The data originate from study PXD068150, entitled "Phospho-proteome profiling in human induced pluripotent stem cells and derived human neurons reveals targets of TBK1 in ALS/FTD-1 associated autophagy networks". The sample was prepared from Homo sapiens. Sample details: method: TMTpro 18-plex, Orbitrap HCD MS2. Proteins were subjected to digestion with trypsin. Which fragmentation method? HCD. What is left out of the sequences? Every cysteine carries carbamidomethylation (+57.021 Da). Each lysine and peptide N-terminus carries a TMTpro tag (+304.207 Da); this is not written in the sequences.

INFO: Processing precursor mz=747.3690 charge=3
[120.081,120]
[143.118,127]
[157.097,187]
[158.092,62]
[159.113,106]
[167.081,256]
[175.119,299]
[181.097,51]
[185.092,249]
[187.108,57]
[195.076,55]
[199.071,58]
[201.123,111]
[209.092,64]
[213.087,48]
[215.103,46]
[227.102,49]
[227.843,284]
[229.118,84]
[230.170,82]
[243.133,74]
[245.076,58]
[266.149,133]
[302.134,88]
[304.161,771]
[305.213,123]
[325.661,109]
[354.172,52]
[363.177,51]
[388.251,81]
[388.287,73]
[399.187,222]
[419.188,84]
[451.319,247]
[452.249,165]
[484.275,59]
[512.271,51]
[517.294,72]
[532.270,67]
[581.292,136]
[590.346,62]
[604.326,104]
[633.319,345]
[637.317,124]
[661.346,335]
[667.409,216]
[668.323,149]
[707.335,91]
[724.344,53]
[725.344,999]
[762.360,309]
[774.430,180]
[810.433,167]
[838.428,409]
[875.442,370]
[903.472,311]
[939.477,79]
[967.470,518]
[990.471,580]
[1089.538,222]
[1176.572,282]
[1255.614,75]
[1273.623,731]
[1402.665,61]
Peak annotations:
y1	175.12
y2	304.16
y3	419.19
y4	532.27
y5	633.32
y6	762.36
y7	875.44
y8	990.47
y9	1089.54
y10	1176.57
y11	1273.62
y11++	637.32
y12	1402.67
b1	452.25
b2	581.29
b3	668.32
b4	725.34
b5	838.43
b6	967.47
y1-NH3	158.09
y11-H2O	1255.61
b2-CH4SO	517.29
b3-CH4SO	604.33
b4-CH4SO	661.35
b4-H2O	707.34
b5-CH4SO	774.43
b6-CH4SO	903.47
a5	810.43
a6	939.48
internal-PS-CO	157.10
internal-SV-CO	159.11
internal-PS-H2O	167.08
internal-PS	185.09
internal-SV	187.11
internal-DL-CO	201.12
internal-EP-H2O	209.09
internal-VD	215.10
internal-EP	227.10
internal-DL	229.12
internal-IE	243.13
internal-DE	245.08
internal-SVD	302.13
internal-PSVD	399.19
internal-PSVDL	512.27
tag ion	305.21
Top hit: M[Oxidation]ESGIEPSVDLETLDER
ID confidence: near certain
Elemental formula: C87[13C]7H155N21[15N]2O37S
Theoretical neutral mass: 2239.0850 Da
Mass error: +0.1 ppm
Backbone bonds with an ion: 16 of 16
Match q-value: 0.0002
Taxon: Homo sapiens
Measured neutral mass: 2239.085 Da